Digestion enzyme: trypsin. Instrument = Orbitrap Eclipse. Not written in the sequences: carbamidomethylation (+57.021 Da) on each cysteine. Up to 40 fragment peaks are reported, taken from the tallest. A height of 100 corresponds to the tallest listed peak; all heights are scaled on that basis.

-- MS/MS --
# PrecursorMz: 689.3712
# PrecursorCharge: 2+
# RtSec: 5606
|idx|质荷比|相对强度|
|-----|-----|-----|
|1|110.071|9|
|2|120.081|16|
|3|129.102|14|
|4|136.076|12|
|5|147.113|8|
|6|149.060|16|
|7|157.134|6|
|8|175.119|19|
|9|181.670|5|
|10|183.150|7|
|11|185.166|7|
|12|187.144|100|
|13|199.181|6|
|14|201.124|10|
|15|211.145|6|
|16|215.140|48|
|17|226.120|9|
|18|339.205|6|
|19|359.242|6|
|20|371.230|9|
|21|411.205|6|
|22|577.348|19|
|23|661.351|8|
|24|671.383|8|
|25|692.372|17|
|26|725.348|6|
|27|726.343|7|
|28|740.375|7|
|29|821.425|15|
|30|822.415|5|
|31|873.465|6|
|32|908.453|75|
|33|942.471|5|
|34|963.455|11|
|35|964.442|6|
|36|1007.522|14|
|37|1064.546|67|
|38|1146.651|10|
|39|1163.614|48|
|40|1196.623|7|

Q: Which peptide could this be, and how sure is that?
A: TIVGVSEDFAALR [99%]

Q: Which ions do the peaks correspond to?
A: 120.081 = imm(F), 175.119 = y1, 187.144 = a2, 215.140 = b2, 359.242 = y3, 371.230 = b4, 577.348 = y5, 692.372 = y6, 821.425 = y7, 908.453 = y8, 1007.522 = y9, 1064.546 = y10, 1163.614 = y11

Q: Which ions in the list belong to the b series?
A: b2 and b4.

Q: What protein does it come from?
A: Leucine--tRNA ligase (leuS, P9WFV1), residues 824 to 836.

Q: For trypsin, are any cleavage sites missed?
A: None.

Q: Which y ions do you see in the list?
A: y1, y3, y5, y6, y7, y8, y9, y10 and y11.